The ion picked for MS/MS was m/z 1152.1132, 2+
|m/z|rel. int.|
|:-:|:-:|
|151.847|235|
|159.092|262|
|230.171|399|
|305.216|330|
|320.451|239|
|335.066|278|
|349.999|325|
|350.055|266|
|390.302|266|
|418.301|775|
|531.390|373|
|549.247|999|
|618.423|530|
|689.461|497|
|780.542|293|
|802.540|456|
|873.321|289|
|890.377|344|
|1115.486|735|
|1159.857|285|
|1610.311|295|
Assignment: (+304.21)-LLSALC(+57.02)ILPQPEDMNER
Reliability: 99%
Runners-up: none in contention
Modifications: a TMTpro tag on the N-terminus and carbamidomethylation on C6; Molecular formula: C93[13C]7H168N24[15N]2O31S2; Precursor error: +5.8 ppm; Cleavages seen: 8 of 16; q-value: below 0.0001; From protein: Protein diaphanous homolog 1 (Diaph1, O08808); Protein positions: 253-269; Stretches of unproven order: C6-L8, P9-Q10, P11-D13, M14-R17
Peak annotations: 305.216: whole tag, 390.302: a1, 418.301: b1, 531.390: b2, 549.247: y4, 618.423: b3, 689.461: b4, 802.540: b5, 890.377: y7, 1115.486: y9

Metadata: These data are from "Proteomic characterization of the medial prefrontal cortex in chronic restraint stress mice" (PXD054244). The biological source of the sample is Mus musculus. Recorded for this sample: material: medial prefrontal cortex. For digestion, trypsin was used. Which instrument? Orbitrap Fusion Lumos.